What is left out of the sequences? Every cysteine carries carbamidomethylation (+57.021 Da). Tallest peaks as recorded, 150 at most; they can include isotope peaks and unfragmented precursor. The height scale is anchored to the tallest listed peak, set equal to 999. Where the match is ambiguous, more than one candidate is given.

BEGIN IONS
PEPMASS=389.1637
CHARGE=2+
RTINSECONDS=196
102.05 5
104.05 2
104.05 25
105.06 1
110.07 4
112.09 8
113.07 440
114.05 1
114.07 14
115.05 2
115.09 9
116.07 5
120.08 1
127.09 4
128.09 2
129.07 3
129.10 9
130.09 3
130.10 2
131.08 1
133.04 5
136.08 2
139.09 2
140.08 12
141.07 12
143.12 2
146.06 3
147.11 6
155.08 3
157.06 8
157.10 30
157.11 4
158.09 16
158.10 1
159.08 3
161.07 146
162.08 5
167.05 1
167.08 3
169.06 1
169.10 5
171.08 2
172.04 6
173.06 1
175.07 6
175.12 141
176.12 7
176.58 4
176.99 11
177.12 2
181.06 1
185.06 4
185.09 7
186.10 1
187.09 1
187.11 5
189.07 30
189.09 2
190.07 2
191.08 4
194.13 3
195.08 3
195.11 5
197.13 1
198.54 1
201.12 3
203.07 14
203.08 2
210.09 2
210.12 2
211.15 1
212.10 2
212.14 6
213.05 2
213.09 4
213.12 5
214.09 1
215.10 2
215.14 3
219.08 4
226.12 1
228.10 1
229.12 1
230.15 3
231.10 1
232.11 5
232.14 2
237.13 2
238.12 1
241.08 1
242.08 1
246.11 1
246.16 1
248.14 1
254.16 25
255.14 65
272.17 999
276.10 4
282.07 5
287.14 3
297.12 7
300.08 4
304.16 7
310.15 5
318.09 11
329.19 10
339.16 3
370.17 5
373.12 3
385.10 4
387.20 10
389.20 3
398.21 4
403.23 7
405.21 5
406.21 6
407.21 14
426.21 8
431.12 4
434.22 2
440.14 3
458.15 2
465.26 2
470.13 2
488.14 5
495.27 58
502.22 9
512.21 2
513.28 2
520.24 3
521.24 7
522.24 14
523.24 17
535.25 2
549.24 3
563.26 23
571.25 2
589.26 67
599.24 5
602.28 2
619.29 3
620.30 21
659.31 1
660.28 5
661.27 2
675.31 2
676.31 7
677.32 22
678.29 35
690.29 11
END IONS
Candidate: GMSDDPR 98%
Formula: C29H48N10O13S; Calculated monoisotopic mass: 776.3123 Da; Mass error: +0.7 ppm; Matched intensity: 61%; Backbone bonds with an ion: 5 of 6; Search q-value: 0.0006; Stretches of unproven order: G1-M2
Fragment ions: 104.05 [imm(M)]; 105.06 [imm(M) isotope]; 112.09 [imm(R-17)]; 157.11 [y1-18]; 158.09 [y1-17]; 161.07 [a2]; 162.08 [a2 isotope]; 175.07 [int SD-28]; 175.12 [y1]; 176.12 [y1 isotope]; 177.12 [y1 2nd isotope]; 185.06 [int SD-18]; 185.09 [int DP-28]; 189.07 [b2]; 190.07 [b2 isotope]; 191.08 [int MS-28]; 203.07 [int SD]; 213.09 [int DP]; 214.09 [int DP isotope]; 219.08 [int MS]; 254.16 [y2-18]; 255.14 [y2-17]; 272.17 [y2]; 276.10 [b3]; 300.08 [int SDD-18]; 318.09 [int SDD]; 370.17 [y3-17]; 373.12 [b4-18]; 387.20 [y3]; 488.14 [b5-18]; 502.22 [y4]; 571.25 [y5-18]; 589.26 [y5]

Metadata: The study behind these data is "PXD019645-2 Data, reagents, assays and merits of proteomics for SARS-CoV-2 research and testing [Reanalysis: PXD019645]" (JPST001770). Protein digestion was performed with trypsin. The instrument used was Orbitrap Fusion Lumos.